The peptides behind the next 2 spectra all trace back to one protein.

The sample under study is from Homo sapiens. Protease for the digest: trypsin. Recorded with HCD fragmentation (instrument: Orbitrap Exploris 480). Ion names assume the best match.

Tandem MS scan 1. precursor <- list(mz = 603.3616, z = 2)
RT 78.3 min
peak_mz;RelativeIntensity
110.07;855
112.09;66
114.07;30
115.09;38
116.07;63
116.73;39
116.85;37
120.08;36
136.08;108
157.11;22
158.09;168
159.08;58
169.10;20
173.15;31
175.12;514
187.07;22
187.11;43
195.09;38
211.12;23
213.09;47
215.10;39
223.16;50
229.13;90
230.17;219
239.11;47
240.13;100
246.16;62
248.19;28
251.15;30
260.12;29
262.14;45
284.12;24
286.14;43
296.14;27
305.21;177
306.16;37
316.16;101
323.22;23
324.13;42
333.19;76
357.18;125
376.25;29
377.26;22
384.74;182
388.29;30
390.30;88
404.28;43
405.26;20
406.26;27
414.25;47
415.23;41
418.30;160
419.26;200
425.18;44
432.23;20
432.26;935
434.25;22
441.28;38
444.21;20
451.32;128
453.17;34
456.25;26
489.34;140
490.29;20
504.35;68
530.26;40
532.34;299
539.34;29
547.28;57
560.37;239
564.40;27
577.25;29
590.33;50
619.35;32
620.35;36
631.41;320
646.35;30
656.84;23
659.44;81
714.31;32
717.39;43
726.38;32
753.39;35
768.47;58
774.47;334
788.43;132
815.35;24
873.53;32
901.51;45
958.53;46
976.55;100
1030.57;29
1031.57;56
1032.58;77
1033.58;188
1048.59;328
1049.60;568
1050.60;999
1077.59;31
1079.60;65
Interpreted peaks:
- imm R-NH3, 112.09
- y1-H2O, 157.11
- y1-NH3, 158.09
- y1, 175.12
- y2-NH3, 229.13
- y2, 246.16
- internal AVD, 286.14
- cleaved tag, 305.21
- y3-NH3, 316.16
- y3, 333.19
- internal AAVD, 357.18
- a1, 390.30
- y4-H2O, 414.25
- y4-NH3, 415.23
- b1, 418.30
- y4, 432.26
- b2, 489.34
- y5-NH3, 530.26
- y5, 547.28
- b3, 560.37
- y6, 646.35
- b4, 659.44
- y7, 717.39
- b5, 774.47
- y8, 788.43
- b6, 873.53
Suggested sequence: [TMTpro]-LAAVDVSAR
P(correct): 0.99
Could also be: none found

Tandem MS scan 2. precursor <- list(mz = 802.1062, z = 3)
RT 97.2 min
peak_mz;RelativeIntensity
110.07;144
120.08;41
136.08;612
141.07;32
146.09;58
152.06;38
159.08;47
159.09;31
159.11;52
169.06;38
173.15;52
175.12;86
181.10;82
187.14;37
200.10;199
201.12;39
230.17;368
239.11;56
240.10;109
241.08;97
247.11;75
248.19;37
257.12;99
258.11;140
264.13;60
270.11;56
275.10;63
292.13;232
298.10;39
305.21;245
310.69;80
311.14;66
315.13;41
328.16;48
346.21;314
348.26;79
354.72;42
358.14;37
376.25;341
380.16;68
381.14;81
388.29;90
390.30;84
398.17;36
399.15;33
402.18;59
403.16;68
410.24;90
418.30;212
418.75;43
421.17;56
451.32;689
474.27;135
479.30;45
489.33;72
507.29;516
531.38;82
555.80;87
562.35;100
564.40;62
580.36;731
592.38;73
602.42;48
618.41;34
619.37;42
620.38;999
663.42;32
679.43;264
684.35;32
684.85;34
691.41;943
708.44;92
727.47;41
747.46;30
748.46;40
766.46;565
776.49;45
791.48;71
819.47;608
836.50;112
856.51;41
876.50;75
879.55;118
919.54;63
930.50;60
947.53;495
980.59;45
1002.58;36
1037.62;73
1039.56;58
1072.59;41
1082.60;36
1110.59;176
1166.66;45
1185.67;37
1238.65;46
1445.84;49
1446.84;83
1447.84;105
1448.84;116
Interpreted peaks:
- imm Y, 136.08
- internal GT-H2O, 141.07
- internal GT, 159.08
- internal AQ, 200.10
- internal LS, 201.12
- internal QE-H2O, 240.10
- internal QQ, 257.12
- internal QE, 258.11
- internal QY-CO, 264.13
- internal QY, 292.13
- cleaved tag, 305.21
- internal QEG, 315.13
- internal AQQ, 328.16
- a1, 348.26
- b1, 376.25
- internal YQE-H2O, 403.16
- internal YQE, 421.17
- y1, 451.32
- a2, 479.30
- b2, 507.29
- y2-H2O, 562.35
- y2, 580.36
- a3, 592.38
- b3, 620.38
- a4, 663.42
- y3, 679.43
- b4, 691.41
- y4-H2O, 748.46
- y4, 766.46
- a5, 791.48
- b5, 819.47
- y5, 879.55
- a6, 919.54
- b6-NH3, 930.50
- b6, 947.53
- y6, 980.59
- y7, 1037.62
- a7, 1082.60
- b7, 1110.59
- y8, 1166.66
- b8, 1238.65
Suggested sequence: [TMTpro]-AMLAQQYQEGTLSVEK[TMTpro]
P(correct): 0.99
Could also be: none found

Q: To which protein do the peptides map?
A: Epiplakin (EPPK1, P58107).